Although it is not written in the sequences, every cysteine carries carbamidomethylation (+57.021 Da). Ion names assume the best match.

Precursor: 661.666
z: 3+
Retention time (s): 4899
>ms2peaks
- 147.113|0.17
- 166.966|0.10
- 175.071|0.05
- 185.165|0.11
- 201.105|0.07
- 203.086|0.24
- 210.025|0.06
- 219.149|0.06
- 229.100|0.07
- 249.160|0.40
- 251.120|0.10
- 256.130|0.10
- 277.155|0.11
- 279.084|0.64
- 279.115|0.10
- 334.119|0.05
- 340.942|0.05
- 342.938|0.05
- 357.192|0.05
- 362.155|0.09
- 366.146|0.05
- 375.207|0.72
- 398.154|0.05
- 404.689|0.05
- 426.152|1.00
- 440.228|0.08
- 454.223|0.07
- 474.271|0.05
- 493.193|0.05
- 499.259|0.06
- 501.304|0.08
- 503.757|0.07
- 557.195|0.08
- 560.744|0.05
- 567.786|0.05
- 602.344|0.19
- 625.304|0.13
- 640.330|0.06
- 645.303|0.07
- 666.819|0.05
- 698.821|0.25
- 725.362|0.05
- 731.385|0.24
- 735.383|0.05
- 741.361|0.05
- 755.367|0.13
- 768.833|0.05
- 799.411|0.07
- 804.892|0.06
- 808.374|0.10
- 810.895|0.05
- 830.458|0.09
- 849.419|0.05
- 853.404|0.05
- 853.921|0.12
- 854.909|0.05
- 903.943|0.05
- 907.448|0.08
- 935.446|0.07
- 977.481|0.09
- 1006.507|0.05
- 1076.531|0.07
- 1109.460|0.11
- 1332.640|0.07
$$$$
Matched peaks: y3 (375.207) | a2 (249.160) | b11^2 (698.821) | y1 (147.113) | b10^2 (625.304) | b12^2 (755.367) | y14^2 (853.921) | b2 (277.155) | b6 (808.374) | y8 (977.481) | b7 (907.448) | b8^2 (503.757) | b7^2 (454.223) | y15^2 (935.446) | y9 (1076.531) | b13^2 (804.892) | prec-CH4SO^3 (640.330) | b6^2 (404.689) | y12^2 (725.362) | y7 (849.419) | y4 (474.271) | b8 (1006.507) | y3-H2O (357.192) | b9^2 (567.786)
Proposed peptides: {"LYEQHHVVQDM(ox)LVPMK": "99%"}
Molecular formula: C88H139N23O25S2 | Monoisotopic mass: 1981.9754 Da | Explained intensity: 39% | Bond coverage: 12 of 15 | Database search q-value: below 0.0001 | Protein: Delta(24)-sterol reductase (Dhcr24, Q8VCH6) | Taxon: Mus musculus | Precursor neutral mass: 1981.976 Da

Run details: In terms of species, the sample is from Mus musculus. Recorded for this sample: material: primary hepatocytes; genotype: liver-specific Cluh knockout. The protein sample was treated with trypsin for digestion. For these measurements the instrument was Q Exactive and fragmentation was done by HCD.